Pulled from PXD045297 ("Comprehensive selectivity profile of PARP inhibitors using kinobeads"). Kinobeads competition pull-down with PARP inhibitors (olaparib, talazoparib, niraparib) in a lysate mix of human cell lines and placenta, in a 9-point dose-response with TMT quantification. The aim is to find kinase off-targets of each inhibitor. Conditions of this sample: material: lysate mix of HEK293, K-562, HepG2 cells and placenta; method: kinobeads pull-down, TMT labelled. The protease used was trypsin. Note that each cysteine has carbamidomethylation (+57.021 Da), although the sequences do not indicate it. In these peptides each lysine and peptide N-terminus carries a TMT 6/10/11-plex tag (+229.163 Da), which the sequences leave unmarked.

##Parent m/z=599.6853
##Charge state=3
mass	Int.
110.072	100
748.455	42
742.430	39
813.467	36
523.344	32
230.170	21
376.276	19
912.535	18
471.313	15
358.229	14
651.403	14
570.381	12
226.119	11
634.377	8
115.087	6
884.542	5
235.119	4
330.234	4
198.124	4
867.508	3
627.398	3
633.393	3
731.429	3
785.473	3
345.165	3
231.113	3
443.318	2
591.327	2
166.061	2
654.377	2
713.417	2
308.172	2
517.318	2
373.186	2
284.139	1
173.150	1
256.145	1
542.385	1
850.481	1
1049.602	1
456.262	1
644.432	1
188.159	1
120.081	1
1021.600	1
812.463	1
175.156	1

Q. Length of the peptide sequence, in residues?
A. Residues: 12.

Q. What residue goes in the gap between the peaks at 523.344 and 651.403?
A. A gap of 128.059 fits glutamine (Q), residue mass 128.059.

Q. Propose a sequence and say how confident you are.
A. QLVGDAVHPQFK
ID confidence: very strong, 99%
Other candidates: none

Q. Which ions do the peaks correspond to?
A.
H immonium: 110.072
y4+: 748.455
b5+: 742.430
b6+: 813.467
y2+: 523.344
whole tag: 230.170
y1+: 376.276
b7+: 912.535
b2+: 471.313
b1+: 358.229
y3+: 651.403
b3+: 570.381
internal PQ: 226.119
y3-NH3+: 634.377
a7+: 884.542
internal HP: 235.119
a1+: 330.234
internal PQ-CO: 198.124
b4+: 627.398
y3-H2O+: 633.393
y4-NH3+: 731.429
a6+: 785.473
a2+: 443.318
internal AVH: 308.172
internal PQF: 373.186
a3+: 542.385
b8+: 1049.602
F immonium: 120.081
a8+: 1021.600

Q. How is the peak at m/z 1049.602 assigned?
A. The peak at m/z 1049.602 is the ion b8+, which here means the first 8 residues (QLVGDAVH), charge 1+.

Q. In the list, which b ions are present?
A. b1, b2, b3, b4, b5, b6, b7 and b8.

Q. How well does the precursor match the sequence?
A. Calculated m/z 599.6856 implies an error of -0.5 ppm.

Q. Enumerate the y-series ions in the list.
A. y1, y2, y3 and y4.